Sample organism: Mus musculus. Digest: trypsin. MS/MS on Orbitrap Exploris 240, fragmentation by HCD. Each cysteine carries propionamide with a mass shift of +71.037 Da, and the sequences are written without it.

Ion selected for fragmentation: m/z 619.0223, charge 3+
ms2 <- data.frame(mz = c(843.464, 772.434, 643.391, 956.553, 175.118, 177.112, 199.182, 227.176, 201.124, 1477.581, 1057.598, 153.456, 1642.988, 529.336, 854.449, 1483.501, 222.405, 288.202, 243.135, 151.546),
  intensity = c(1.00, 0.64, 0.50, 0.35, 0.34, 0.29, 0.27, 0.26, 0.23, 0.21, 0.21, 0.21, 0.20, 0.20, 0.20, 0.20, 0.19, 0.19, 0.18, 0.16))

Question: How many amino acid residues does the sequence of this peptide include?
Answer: The peptide has 16 residues.

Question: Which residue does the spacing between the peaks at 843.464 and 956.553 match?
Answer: The separation is 113.089, consistent with leucine or isoleucine (L/I) at residue mass 113.084.

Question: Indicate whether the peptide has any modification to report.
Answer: No modifications to list.

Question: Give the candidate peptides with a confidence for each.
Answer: {"LSLLEELTLAENQLLR": "99%"}

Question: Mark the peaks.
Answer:
mz,ion
175.118,y1
288.202,y2
529.336,y4
643.391,y5
772.434,y6
843.464,y7
956.553,y8
1057.598,y9
201.124,b2
199.182,int(LL-28)
227.176,int(LL)
243.135,int(LE)

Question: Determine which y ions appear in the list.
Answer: y1, y2, y4, y5, y6, y7, y8 and y9.